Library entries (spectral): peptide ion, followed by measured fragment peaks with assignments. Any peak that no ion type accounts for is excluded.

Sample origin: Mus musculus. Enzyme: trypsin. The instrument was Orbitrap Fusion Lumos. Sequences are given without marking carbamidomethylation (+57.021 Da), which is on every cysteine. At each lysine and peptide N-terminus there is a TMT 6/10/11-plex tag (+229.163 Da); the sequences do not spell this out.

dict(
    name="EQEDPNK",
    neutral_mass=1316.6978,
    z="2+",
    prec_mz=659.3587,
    productMz=np.array([230.170, 331.218, 359.213, 376.276, 459.277, 473.293, 487.272, 490.319, 587.372, 588.320, 616.315, 650.845, 702.399, 714.318, 731.342, 831.444]),
    y=np.array([72, 15, 27, 25, 5, 6, 18, 7, 100, 5, 14, 4, 6, 3, 89, 4]),
    ann=["cleaved tag", "a1+", "b1+", "y1+", "a2+", "y2-NH3+", "b2+", "y2+", "y3+", "a3+", "b3+", "p-NH3++", "y4+", "b4-NH3+", "b4+", "y5+"]
)
P(correct): 99%

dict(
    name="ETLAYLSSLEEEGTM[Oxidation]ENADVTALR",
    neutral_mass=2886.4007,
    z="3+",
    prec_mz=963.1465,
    productMz=np.array([136.076, 175.119, 230.170, 241.082, 243.135, 259.093, 271.177, 359.214, 460.262, 460.289, 545.348, 559.357, 573.345, 644.383, 674.386, 745.419, 779.452, 807.446, 859.464, 920.533, 988.505, 1076.581]),
    y=np.array([46, 26, 16, 8, 8, 9, 10, 18, 20, 20, 9, 29, 34, 100, 8, 11, 12, 91, 10, 12, 9, 15]),
    ann=["imm. Y", "y1+", "cleaved tag", "EE-H2O internal", "LE internal", "EE internal", "y2-NH3+", "b1+", "b2+", "y4+", "a3+", "y5+", "b3+", "b4+", "y6+", "y7+", "a5+", "b5+", "y8+", "b6+", "y9+", "b8-H2O+"]
)
P(correct): 99%

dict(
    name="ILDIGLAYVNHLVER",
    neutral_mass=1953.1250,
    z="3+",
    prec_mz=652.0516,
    productMz=np.array([136.076, 175.119, 230.170, 242.151, 252.109, 304.162, 315.259, 343.255, 403.230, 456.339, 464.262, 516.315, 571.366, 627.330, 684.450, 741.472, 750.390, 767.415, 826.563, 854.555, 866.484, 925.592, 1029.548, 1100.589]),
    y=np.array([63, 24, 45, 5, 13, 10, 9, 21, 13, 11, 9, 18, 78, 18, 13, 100, 6, 29, 9, 31, 18, 23, 17, 8]),
    ann=["imm. Y", "y1+", "cleaved tag", "GLA internal", "NH internal", "y2+", "a1+", "b1+", "y3+", "b2+", "VNHL internal", "y4+", "b3+", "y11-NH3++", "b4+", "b5+", "y6-NH3+", "y6+", "a6+", "b6+", "y7+", "b7+", "y8+", "y9+"]
)
P(correct): 99%